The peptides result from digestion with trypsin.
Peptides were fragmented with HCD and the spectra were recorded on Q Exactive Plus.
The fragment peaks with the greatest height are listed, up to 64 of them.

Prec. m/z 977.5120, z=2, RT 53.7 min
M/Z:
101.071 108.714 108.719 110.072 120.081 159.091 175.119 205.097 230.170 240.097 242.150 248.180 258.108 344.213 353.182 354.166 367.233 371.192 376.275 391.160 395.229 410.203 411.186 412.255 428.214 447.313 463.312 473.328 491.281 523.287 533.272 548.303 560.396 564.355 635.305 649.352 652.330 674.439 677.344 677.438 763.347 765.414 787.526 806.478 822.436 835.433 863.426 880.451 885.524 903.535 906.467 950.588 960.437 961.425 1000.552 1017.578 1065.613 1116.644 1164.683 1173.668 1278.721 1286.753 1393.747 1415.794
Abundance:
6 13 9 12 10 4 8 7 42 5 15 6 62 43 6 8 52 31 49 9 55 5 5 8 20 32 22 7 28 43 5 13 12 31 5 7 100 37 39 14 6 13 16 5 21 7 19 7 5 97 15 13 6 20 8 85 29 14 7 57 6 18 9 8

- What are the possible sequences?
  FGADGLDNVDYINLAK(tmt), near certain

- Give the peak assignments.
  120.081,imm F
205.097,b2
230.170,intact tag
376.275,y1
391.160,b4
447.313,y2
560.396,y3
674.439,y4
787.526,y5
950.588,y6
1065.613,y7
1164.683,y8
1278.721,y9
1393.747,y10